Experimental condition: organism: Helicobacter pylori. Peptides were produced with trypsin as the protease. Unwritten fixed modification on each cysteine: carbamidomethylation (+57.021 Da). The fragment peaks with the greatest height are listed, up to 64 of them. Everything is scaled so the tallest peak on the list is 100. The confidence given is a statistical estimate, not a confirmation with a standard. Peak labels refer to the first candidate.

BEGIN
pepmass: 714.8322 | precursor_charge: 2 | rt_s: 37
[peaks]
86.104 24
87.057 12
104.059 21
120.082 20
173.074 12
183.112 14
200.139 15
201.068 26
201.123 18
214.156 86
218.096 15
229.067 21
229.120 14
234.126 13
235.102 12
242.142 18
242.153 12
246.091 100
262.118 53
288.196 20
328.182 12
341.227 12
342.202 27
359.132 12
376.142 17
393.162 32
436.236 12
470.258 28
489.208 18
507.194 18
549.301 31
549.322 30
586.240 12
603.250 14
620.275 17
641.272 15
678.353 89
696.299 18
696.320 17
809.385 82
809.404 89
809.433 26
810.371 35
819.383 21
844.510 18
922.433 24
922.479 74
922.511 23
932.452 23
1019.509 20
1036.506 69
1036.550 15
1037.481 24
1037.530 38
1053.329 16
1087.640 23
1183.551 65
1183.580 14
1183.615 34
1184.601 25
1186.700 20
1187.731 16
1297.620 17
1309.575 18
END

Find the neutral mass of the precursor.
1427.650 Da, calculated as (m/z − 1.00728) × 2.

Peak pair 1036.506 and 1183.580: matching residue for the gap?
The gap amounts to 147.074; the matching residue is phenylalanine (F) at residue mass 147.068.

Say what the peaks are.
y2 at 288.196 | y4 at 549.322 | y5 at 678.353 | y6 at 809.404 | y7 at 922.479 | y8 at 1036.506 | y9 at 1183.580 | y10 at 1297.620 | b2 at 246.091 | b3 at 393.162 | b4 at 507.194 | b5 at 620.275 | y8-NH3 at 1019.509 | b2-NH3 at 229.067 | b5-NH3 at 603.250 | a2 at 218.096 | Imm-F at 120.082

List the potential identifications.
MNFNLMENFRL (prob. 99%)

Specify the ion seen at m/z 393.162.
The peak at m/z 393.162 comes from b3, that is, the first 3 residues (MNF), charge 1+.

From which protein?
Aconitate hydratase B (acnB, P56418, Helicobacter pylori), residues 842 to 852.

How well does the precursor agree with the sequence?
The m/z calculates to 714.8418, so the error is -13.4 ppm.

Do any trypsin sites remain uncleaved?
Missed cleavages: 1; C-terminal to R10.